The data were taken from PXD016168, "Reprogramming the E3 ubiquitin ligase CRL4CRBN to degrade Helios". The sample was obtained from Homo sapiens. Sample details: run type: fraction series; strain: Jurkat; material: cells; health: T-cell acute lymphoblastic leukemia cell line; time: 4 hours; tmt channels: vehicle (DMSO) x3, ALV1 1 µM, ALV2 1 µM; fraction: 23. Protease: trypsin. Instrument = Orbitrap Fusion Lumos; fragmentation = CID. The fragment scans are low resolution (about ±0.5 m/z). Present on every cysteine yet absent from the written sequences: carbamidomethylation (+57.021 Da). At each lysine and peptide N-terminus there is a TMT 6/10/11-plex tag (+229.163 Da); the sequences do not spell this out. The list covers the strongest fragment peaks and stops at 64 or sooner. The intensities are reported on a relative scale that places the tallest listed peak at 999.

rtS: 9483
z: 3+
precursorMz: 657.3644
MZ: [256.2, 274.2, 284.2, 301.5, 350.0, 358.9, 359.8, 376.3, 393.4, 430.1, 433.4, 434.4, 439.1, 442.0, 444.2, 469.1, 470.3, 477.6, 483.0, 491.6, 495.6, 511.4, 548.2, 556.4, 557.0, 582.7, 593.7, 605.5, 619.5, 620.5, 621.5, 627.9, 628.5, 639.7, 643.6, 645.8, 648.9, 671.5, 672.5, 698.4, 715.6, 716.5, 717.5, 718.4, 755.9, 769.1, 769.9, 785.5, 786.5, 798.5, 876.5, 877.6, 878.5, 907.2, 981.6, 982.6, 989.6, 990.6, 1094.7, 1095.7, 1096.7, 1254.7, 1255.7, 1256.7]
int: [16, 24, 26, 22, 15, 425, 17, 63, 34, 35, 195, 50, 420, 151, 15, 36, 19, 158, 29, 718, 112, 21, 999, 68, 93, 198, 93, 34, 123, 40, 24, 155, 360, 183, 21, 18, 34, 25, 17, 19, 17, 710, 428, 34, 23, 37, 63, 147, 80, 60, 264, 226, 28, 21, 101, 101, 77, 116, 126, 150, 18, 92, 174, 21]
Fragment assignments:
m/z 548.2: b8^2
m/z 491.6: b7^2
m/z 716.5: y4
m/z 717.5: y4 iso1
m/z 358.9: y4^2
m/z 439.1: y5^2
m/z 876.5: y5
m/z 433.4: y2
m/z 627.9: b9^2
m/z 442.0: b6^2
m/z 785.5: b5
m/z 1094.7: b8
m/z 619.5: y3
m/z 495.6: y6^2
m/z 981.6: b7
m/z 593.7: y8^2
m/z 1254.7: b9
m/z 786.5: b5 iso1
m/z 989.6: y6
m/z 376.3: y1
m/z 434.4: y2 iso1
m/z 620.5: y3 iso1
m/z 671.5: b4
m/z 511.4: b3
Top hit: APICNPVLCPWGK
Conf.: 99%
Alternatives: n/a
Mods: only the fixed ones
Chemical formula: C84[13C]8H146N20[15N]2O21S2
Precursor mass error: +1.5 ppm
Share of listed intensity explained: 68%
Protein: S-formylglutathione hydrolase (ESD, P10768)
Species: Homo sapiens
Precursor neutral mass: 1969.071 Da
Specificity: one end was not made by the enzyme
Order taken from the database: A1-I3